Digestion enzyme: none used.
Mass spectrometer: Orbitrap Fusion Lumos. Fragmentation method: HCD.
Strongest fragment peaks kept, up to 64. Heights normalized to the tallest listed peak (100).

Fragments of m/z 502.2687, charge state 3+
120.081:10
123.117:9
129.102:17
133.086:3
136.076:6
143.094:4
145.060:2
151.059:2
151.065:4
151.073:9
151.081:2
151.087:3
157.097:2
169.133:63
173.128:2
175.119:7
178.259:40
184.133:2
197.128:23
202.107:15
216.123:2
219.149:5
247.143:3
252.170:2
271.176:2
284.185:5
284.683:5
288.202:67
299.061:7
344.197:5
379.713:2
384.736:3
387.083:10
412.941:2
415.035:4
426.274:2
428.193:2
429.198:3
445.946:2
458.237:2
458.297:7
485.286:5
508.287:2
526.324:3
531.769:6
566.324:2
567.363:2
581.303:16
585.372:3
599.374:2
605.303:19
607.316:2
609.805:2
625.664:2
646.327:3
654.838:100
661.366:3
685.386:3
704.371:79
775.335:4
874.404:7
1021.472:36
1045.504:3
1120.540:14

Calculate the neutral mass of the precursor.
Applying (m/z − 1.00728) × 3 yields 1503.784 Da.

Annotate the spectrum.
120.081 -> immonium F; 169.133 -> a2; 175.119 -> y1; 197.128 -> b2; 219.149 -> internal VF-CO; 247.143 -> internal VF; 271.176 -> y2-NH3; 288.202 -> y2; 344.197 -> b3; 458.237 -> internal VSRD; 531.769 -> y9 2+; 581.303 -> y10 2+; 607.316 -> y5; 646.327 -> y11-NH3 2+; 654.838 -> y11 2+; 704.371 -> y6; 1045.504 -> y9-NH3

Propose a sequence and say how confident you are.
PVFVSRDPGFDLR - 99%

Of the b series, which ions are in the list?
b2 and b3.

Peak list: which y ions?
y1, y2, y5, y6, y9, y10 and y11.